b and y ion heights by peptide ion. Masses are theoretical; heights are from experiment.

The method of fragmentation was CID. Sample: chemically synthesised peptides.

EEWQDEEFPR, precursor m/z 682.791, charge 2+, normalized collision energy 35
```
picco 259.092: 70 (b2)
picco 272.172: 919 (y2)
picco 419.240: 969 (y3)
picco 445.172: 50 (b3)
picco 460.709: 80 (y7^2)
picco 548.283: 370 (y4)
picco 553.749: 999 (y8^2)
picco 573.230: 50 (b4)
picco 618.270: 20 (y9^2)
picco 677.325: 210 (y5)
picco 688.257: 50 (b5)
picco 792.352: 959 (y6)
picco 817.300: 70 (b6)
picco 920.411: 390 (y7)
picco 946.342: 170 (b7)
picco 1093.411: 290 (b8)
picco 1106.490: 300 (y8)
picco 1190.464: 10 (b9)
```

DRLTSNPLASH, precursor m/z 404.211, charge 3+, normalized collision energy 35
```
picco 156.077: 80 (y1)
picco 157.577: 10 (y3^2)
picco 243.109: 30 (y2)
picco 243.637: 20 (b4^2)
picco 262.645: 999 (y5^2)
picco 272.135: 20 (b2)
picco 287.153: 10 (b5^2)
picco 314.146: 320 (y3)
picco 319.666: 140 (y6^2)
picco 344.175: 160 (b6^2)
picco 363.182: 40 (y7^2)
picco 392.701: 749 (b7^2)
picco 413.706: 10 (y8^2)
picco 427.230: 190 (y4)
picco 449.243: 240 (b8^2)
picco 470.248: 20 (y9^2)
picco 484.762: 60 (b9^2)
picco 486.267: 120 (b4)
picco 524.283: 589 (y5)
picco 528.278: 110 (b10^2)
picco 548.299: 10 (y10^2)
picco 573.299: 80 (b5)
picco 687.342: 340 (b6)
```

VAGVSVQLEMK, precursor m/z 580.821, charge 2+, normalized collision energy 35
```
picco 171.113: 40 (b2)
picco 228.134: 80 (b3)
picco 278.153: 70 (y2)
picco 327.203: 200 (b4)
picco 407.196: 70 (y3)
picco 414.235: 40 (b5)
picco 417.723: 10 (y7^2)
picco 467.257: 20 (y8^2)
picco 495.768: 120 (y9^2)
picco 513.303: 50 (b6)
picco 520.280: 80 (y4)
picco 531.287: 70 (y10^2)
picco 641.362: 40 (b7)
picco 648.339: 170 (y5)
picco 747.407: 160 (y6)
picco 754.446: 70 (b8)
picco 834.439: 999 (y7)
picco 883.488: 90 (b9)
picco 933.507: 40 (y8)
picco 990.529: 460 (y9)
picco 1014.529: 40 (b10)
picco 1061.566: 60 (y10)
```

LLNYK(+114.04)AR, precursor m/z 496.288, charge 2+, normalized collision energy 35
```
picco 175.119: 90 (y1)
picco 227.175: 310 (b2)
picco 246.156: 140 (y2)
picco 326.182: 50 (y4^2)
picco 341.218: 110 (b3)
picco 373.713: 30 (b5^2)
picco 383.204: 529 (y5^2)
picco 409.232: 50 (b6^2)
picco 439.746: 390 (y6^2)
picco 488.294: 959 (y3)
picco 504.282: 40 (b4)
picco 651.357: 240 (y4)
picco 746.420: 150 (b5)
picco 765.400: 999 (y5)
picco 817.457: 90 (b6)
picco 878.484: 80 (y6)
```

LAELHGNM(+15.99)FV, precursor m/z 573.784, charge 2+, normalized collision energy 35
```
picco 185.128: 80 (b2)
picco 265.155: 360 (y2)
picco 314.171: 110 (b3)
picco 412.190: 100 (y3)
picco 417.202: 20 (y7^2)
picco 427.255: 180 (b4)
picco 441.711: 130 (b8^2)
picco 481.724: 150 (y8^2)
picco 515.245: 999 (b9^2)
picco 517.242: 110 (y9^2)
picco 526.233: 30 (y4)
picco 564.314: 929 (b5)
picco 583.254: 30 (y5)
picco 621.336: 20 (b6)
picco 720.313: 160 (y6)
picco 735.378: 100 (b7)
picco 833.397: 130 (y7)
picco 882.414: 729 (b8)
picco 962.440: 220 (y8)
picco 1029.482: 140 (b9)
picco 1033.477: 30 (y9)
```

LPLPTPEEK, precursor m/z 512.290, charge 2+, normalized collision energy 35
```
picco 211.144: 260 (b2)
picco 251.629: 20 (y4^2)
picco 276.155: 130 (y2)
picco 302.153: 20 (y5^2)
picco 324.228: 220 (b3)
picco 350.679: 90 (y6^2)
picco 405.198: 50 (y3)
picco 407.221: 220 (y7^2)
picco 421.281: 60 (b4)
picco 455.748: 659 (y8^2)
picco 502.251: 599 (y4)
picco 522.329: 30 (b5)
picco 603.298: 40 (y5)
picco 619.381: 20 (b6)
picco 700.351: 999 (y6)
picco 748.424: 200 (b7)
picco 813.435: 260 (y7)
picco 877.467: 30 (b8)
picco 910.488: 40 (y8)
```

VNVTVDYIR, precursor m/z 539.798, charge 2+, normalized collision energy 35
```
picco 175.119: 30 (y1)
picco 214.119: 500 (b2)
picco 288.203: 60 (y2)
picco 313.187: 270 (b3)
picco 414.235: 150 (b4)
picco 433.243: 50 (y7^2)
picco 451.266: 110 (y3)
picco 490.264: 90 (y8^2)
picco 513.303: 160 (b5)
picco 566.293: 460 (y4)
picco 628.330: 50 (b6)
picco 665.362: 509 (y5)
picco 766.409: 999 (y6)
picco 791.393: 20 (b7)
picco 865.478: 579 (y7)
picco 904.477: 30 (b8)
picco 979.521: 40 (y8)
```

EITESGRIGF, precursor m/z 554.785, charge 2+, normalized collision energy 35
```
picco 166.086: 100 (y1)
picco 223.108: 280 (y2)
picco 243.134: 140 (b2)
picco 318.677: 100 (y6^2)
picco 336.192: 160 (y3)
picco 344.182: 40 (b3)
picco 383.198: 40 (y7^2)
picco 433.722: 410 (y8^2)
picco 443.735: 10 (b8^2)
picco 472.246: 140 (b9^2)
picco 473.224: 120 (b4)
picco 490.264: 20 (y9^2)
picco 492.293: 90 (y4)
picco 549.314: 380 (y5)
picco 560.256: 10 (b5)
picco 636.346: 999 (y6)
picco 765.389: 300 (y7)
picco 773.379: 110 (b7)
picco 866.437: 579 (y8)
picco 886.463: 180 (b8)
picco 943.484: 100 (b9)
```